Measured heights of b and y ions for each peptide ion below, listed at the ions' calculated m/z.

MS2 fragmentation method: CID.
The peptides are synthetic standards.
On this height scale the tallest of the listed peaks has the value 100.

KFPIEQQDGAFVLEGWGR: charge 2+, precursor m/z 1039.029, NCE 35
373.223,1% = b3;
418.220,7% = y3;
475.241,30% = y4;
486.307,5% = b4;
522.261,1% = b9 2+;
546.285,4% = y10 2+;
603.799,4% = y11 2+;
604.284,17% = y5;
615.350,9% = b5;
631.314,6% = b11 2+;
667.828,2% = y12 2+;
717.368,34% = y6;
731.857,4% = y13 2+;
737.390,2% = b13 2+;
743.409,6% = b6;
796.379,8% = y14 2+;
801.912,4% = b14 2+;
816.436,17% = y7;
830.422,3% = b15 2+;
852.921,8% = y15 2+;
871.467,13% = b7;
901.447,98% = y16 2+;
923.462,7% = b16 2+;
951.973,9% = b17 2+;
963.505,41% = y8;
974.981,74% = y17 2+;
986.494,78% = b8;
1034.542,1% = y9;
1091.563,100% = y10;
1114.553,7% = b10;
1206.590,36% = y11;
1261.621,9% = b11;
1334.649,21% = y12;
1360.690,17% = b12;
1462.707,31% = y13;
1473.774,8% = b13;
1591.750,20% = y14;
1602.816,12% = b14;
1659.838,2% = b15;
1704.834,3% = y15;
1801.887,12% = y16;
1845.917,2% = b16;
1902.938,5% = b17;
1948.955,1% = y17

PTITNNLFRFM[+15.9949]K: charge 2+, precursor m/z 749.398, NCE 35
294.148,21% = y2;
312.192,8% = b3;
413.239,14% = b4;
429.239,2% = y6 2+;
441.217,26% = y3;
486.260,10% = y7 2+;
527.282,14% = b5;
529.293,14% = b9 2+;
543.282,6% = y8 2+;
593.805,35% = y9 2+;
597.318,55% = y4;
602.827,26% = b10 2+;
641.325,26% = b6;
650.348,100% = y10 2+;
676.345,28% = b11 2+;
700.871,49% = y11 2+;
744.386,9% = y5;
754.409,7% = b7;
857.470,26% = y6;
901.478,6% = b8;
971.513,35% = y7;
1057.579,73% = b9;
1085.556,61% = y8;
1186.604,62% = y9;
1204.647,45% = b10;
1299.688,18% = y10;
1351.683,32% = b11;
1400.735,2% = y11

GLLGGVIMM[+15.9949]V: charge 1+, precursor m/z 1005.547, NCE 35
284.197,1% = b3;
341.218,1% = b4;
396.162,19% = y3;
398.240,2% = b5;
497.308,36% = b6;
509.246,29% = y4;
608.315,5% = y5;
610.392,68% = b7;
665.336,11% = y6;
722.358,30% = y7;
741.433,75% = b8;
835.442,46% = y8;
888.468,100% = b9;
948.526,1% = y9